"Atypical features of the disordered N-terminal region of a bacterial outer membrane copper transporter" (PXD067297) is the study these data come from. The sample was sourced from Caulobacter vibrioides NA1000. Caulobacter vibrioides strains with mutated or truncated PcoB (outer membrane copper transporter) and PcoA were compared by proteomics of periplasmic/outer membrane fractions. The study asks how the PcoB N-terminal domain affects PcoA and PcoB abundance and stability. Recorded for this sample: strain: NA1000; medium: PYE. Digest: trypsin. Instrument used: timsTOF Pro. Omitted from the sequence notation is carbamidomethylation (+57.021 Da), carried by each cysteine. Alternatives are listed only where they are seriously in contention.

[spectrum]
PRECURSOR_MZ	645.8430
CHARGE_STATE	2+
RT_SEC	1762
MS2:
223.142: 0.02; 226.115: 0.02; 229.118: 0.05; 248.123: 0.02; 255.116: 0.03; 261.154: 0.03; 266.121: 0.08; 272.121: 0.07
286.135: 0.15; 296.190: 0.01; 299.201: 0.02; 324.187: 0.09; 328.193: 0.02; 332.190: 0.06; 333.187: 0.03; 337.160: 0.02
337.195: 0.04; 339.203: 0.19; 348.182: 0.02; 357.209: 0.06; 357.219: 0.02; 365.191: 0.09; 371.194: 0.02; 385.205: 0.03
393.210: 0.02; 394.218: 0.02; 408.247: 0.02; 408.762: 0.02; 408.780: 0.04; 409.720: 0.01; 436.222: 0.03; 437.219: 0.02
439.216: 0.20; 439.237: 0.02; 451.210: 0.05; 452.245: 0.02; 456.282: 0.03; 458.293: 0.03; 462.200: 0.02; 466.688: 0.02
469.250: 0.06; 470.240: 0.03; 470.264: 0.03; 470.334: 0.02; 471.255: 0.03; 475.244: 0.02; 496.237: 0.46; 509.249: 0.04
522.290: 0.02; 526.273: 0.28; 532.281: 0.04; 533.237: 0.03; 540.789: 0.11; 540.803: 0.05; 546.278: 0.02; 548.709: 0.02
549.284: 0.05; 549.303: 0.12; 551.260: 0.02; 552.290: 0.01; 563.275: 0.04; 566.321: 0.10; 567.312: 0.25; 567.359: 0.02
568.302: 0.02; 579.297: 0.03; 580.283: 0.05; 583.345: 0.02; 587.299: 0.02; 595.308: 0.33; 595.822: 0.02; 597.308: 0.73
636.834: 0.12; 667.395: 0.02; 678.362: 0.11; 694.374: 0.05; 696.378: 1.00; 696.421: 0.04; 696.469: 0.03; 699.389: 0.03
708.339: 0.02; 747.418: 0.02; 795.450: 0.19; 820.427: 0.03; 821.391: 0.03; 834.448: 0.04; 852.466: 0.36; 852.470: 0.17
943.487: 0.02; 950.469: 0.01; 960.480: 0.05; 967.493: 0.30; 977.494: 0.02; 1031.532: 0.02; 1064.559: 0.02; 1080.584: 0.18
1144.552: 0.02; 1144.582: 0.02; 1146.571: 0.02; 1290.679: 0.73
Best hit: [-17.0265]-QVLDGVVAGHANK - 0.99
Mods: cyclisation to pyroglutamate on the N-terminus; Precursor neutral mass: 1289.671 Da
Ions assigned:
| m/z | ion |
|---|---|
| 229.118 | int(LD) |
| 261.154 | y(2) |
| 272.121 | int(DGV) |
| 324.187 | b(3) |
| 332.190 | y(3) |
| 337.160 | int(AGHA) |
| 365.191 | int(VAGH) |
| 371.194 | int(DGVV) |
| 385.205 | int(VLDG) |
| 439.216 | b(4) |
| 469.250 | y(4) |
| 475.244 | y(10)-H2O^2+ |
| 496.237 | b(5) |
| 509.249 | y(5)-NH3 |
| 526.273 | y(5) |
| 532.281 | y(11)-NH3^2+ |
| 540.789 | y(11)^2+ |
| 567.312 | a(6) |
| 580.283 | y(6)-NH3 |
| 595.308 | b(6) |
| 597.308 | y(6) |
| 636.834 | prec-H2O^2+ |
| 694.374 | b(7) |
| 696.378 | y(7) |
| 795.450 | y(8) |
| 852.470 | y(9) |
| 950.469 | y(10)-NH3 |
| 967.493 | y(10) |
| 1080.584 | y(11) |
| 1144.582 | b(12) |
| 1290.679 | prec |